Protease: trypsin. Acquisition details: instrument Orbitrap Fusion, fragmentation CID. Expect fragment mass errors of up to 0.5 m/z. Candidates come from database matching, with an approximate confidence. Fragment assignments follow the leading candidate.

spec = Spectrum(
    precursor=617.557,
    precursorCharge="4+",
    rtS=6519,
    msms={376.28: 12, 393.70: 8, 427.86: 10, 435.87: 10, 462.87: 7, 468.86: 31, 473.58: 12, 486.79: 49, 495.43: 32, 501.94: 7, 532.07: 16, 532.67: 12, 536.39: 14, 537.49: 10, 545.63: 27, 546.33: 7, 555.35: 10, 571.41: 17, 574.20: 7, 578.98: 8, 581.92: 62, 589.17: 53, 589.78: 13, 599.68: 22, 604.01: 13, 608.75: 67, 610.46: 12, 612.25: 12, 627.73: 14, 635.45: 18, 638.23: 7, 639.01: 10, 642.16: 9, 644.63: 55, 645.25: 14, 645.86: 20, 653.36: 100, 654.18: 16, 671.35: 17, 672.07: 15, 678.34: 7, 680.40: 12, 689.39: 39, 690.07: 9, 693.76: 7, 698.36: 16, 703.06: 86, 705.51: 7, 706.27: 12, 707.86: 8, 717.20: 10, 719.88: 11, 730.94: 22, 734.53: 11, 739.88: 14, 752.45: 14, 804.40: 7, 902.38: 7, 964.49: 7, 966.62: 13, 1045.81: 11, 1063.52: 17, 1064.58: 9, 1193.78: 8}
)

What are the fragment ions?
653.36: y9++, 703.06: y10++, 581.92: b8++, 589.17: y8++, 689.39: b10++, 495.43: y6++, 468.86: y10+++, 730.94: b11-H2O++, 1063.52: b7, 752.45: y11++, 536.39: y2, 739.88: b11++, 966.62: b15++, 680.40: b10-H2O++, 376.28: y1, 1064.58: b7 isotope, 501.94: y11+++, 902.38: b14++, 693.76: y10-H2O++, 804.40: b5, 964.49: b6

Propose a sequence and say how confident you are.
1) (+229.16)-GLWMSC(+57.02)VVQSTGHMQC(+57.02)K(+229.16) (prob. 99%)

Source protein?
Claudin-5 (CLDN5, O00501), residues 49 to 65.